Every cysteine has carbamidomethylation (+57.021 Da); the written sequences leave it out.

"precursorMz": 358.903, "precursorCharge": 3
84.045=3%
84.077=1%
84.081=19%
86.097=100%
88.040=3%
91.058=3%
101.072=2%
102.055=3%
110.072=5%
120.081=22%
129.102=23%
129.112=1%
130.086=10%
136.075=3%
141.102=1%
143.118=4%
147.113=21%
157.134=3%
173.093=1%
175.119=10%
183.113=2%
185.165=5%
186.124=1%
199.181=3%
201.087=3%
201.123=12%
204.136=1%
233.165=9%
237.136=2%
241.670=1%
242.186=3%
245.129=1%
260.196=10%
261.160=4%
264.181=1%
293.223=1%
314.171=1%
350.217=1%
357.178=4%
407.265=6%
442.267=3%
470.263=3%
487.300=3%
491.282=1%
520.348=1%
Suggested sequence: LKAEILFLK [99%]
Monoisotopic mass: 1073.6849 Da; Share of listed intensity explained: 76%; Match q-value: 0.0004; Source protein: Rab GTPase-binding effector protein 1 (RABEP1, Q15276); Protein positions: 702-710; Measured neutral mass: 1073.687 Da; Stretches of unproven order: L1-K2, A3-E4
Fragment assignments:
mz,ion
84.05,immonium E-18
84.08,immonium K-17
86.10,immonium L/I
102.06,immonium E
120.08,immonium F
129.10,y1-18
130.09,y1-17
147.11,y1
173.09,AE-28 internal
201.09,AE internal
204.14,y3^2
233.17,LF-28 internal
242.19,b2
260.20,y2
261.16,LF internal
314.17,AEI internal
407.27,y3
442.27,b4
520.35,y4

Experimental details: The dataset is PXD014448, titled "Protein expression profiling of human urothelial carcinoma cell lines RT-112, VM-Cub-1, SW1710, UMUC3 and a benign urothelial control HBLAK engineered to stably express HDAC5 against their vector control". The sample is from Homo sapiens. Enzyme used for proteolysis: trypsin. The instrument in this experiment was Q Exactive; ions were fragmented by HCD.